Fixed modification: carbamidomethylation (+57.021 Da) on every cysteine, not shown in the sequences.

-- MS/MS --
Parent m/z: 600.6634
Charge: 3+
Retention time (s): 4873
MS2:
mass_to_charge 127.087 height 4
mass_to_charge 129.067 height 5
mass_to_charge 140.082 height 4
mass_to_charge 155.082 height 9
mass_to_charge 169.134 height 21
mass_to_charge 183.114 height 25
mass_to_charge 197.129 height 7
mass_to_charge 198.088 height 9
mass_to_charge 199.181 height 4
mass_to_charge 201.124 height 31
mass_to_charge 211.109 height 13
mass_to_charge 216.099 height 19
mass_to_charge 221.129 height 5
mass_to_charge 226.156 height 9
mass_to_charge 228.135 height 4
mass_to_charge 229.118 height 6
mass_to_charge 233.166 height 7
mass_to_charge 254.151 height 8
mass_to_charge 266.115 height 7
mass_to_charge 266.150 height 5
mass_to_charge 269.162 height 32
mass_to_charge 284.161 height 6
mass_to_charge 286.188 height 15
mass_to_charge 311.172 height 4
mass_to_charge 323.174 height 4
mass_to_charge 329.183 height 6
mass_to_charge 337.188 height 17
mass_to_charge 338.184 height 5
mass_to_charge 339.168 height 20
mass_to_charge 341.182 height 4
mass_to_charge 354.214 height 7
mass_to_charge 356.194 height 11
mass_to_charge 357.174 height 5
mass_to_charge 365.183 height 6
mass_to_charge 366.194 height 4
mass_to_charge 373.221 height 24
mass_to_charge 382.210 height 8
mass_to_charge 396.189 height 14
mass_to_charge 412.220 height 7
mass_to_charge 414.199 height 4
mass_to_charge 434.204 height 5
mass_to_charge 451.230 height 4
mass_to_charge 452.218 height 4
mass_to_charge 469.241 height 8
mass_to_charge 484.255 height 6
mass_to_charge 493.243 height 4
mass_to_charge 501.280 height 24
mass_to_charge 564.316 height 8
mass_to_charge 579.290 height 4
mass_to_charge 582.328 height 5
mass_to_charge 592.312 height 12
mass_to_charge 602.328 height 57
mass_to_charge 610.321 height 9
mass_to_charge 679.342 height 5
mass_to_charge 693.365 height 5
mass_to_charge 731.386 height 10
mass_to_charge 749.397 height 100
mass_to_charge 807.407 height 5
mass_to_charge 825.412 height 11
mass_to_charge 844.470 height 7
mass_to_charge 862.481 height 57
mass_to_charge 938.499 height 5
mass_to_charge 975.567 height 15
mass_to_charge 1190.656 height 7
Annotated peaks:
mz,ion
749.397,y6
862.481,y7
602.328,y5
269.162,y2-NH3
201.124,a2
501.280,y4
373.221,y3
169.134,internal PV-CO
339.168,b3-H2O
216.099,internal SQ
286.188,y2
975.567,y8
396.189,b4-H2O
211.109,b2-H2O
592.312,b6-H2O
356.194,y3-NH3
825.412,b8
731.386,y6-H2O
610.321,b6
198.088,internal SQ-H2O
155.082,internal GP
382.210,internal VQGP
254.151,internal GPV
197.129,internal PV
412.220,internal PVSQ
1190.656,y10
844.470,y7-H2O
229.118,b2
329.183,a3
284.161,internal PVS
484.255,y4-NH3
679.342,b7-H2O
938.499,b9
357.174,b3
582.328,a6
266.150,internal PVS-H2O
807.407,b8-H2O
414.199,b4
228.135,internal VQ
341.182,internal GPVS
127.087,internal GP-CO
366.194,y6-H2O(2+)
493.243,b5-H2O
Putative peptide: EVQGPVSQILFTQSPR[Methyl], strong
Molecular formula: C80H130N22O25
Calculated monoisotopic mass: 1798.9577 Da
Mass error: +5.9 ppm
Intensity explained: 81%
Cleavages seen: 11 of 15
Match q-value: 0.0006
Source protein: Hydrazine synthase subunit alpha (kuste2861, Q1Q0T2)
Organism: Kuenenia stuttgartiensis

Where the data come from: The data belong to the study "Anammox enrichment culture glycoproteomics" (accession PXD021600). Species in the dataset: Candidatus Kuenenia stuttgartensis and Candidatus Brocadia sapporoensis. Experimental condition: material: enrichment culture biomass. The protein sample was treated with trypsin for digestion. Fragmentation: HCD; instrument: Q Exactive.